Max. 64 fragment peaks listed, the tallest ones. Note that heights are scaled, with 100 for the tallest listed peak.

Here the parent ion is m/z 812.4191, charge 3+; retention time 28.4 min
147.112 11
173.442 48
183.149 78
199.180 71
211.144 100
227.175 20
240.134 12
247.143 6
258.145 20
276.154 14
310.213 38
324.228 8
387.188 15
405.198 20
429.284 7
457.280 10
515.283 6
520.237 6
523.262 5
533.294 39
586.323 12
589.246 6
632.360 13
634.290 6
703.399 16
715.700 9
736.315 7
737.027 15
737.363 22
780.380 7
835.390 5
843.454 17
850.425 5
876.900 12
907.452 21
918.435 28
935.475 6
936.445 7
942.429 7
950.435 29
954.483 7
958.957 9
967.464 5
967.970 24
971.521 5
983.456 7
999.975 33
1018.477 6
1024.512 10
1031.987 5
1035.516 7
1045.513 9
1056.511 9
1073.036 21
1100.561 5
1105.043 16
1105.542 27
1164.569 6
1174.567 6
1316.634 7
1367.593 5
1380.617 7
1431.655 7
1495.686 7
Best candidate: LLPLVFEKDTDEQGM(ox)AVKEEK 0.99
Modified residues: oxidation on M15
Monoisotopic mass: 2434.2301 Da
Error: +2.2 ppm
Cleavages seen: 16 of 20
Peak assignments:
147.112 11 y1
173.442 48 ?
183.149 78 ?
199.180 71 a2
211.144 100 ?
227.175 20 b2
240.134 12 ?
247.143 6 ?
258.145 20 y2-H2O
276.154 14 y2
310.213 38 internal PLV
324.228 8 b3
387.188 15 y3-H2O
405.198 20 y3
429.284 7 ?
457.280 10 internal PLVF
515.283 6 y4-H2O
520.237 6 internal FEKD
523.262 5 ?
533.294 39 y4
586.323 12 internal PLVFE
589.246 6 ?
632.360 13 y5
634.290 6 ?
703.399 16 y6
715.700 9 ?
736.315 7 ?
737.027 15 y19 3+
737.363 22 y19 3+ isotope
780.380 7 ?
835.390 5 ?
843.454 17 y8-CH4SO
850.425 5 y7
876.900 12 y15 2+
907.452 21 y8
918.435 28 y16-CH4SO 2+
935.475 6 ?
936.445 7 ?
942.429 7 ?
950.435 29 y16 2+
954.483 7 ?
958.957 9 ?
967.464 5 ?
967.970 24 y17-CH4SO 2+
971.521 5 y9-CH4SO
983.456 7 ?
999.975 33 y17 2+
1018.477 6 y9-NH3
1024.512 10 y18-CH4SO 2+
1031.987 5 ?
1035.516 7 y9
1045.513 9 ?
1056.511 9 y18 2+
1073.036 21 y19-CH4SO 2+
1100.561 5 y10-CH4SO
1105.043 16 y19 2+
1105.542 27 y19 2+ isotope
1164.569 6 y10
1174.567 6 ?
1316.634 7 y12-CH4SO
1367.593 5 ?
1380.617 7 y12
1431.655 7 y13-CH4SO
1495.686 7 ?

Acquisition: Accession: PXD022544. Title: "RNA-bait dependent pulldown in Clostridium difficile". The sample was prepared from Clostridioides difficile 630. Conditions of this sample: strain: 630; material: cell lysate; extract: RNA-bait pull-down eluate (streptavidin beads). The protease used was trypsin. Instrument: Orbitrap Fusion (fragmentation by HCD).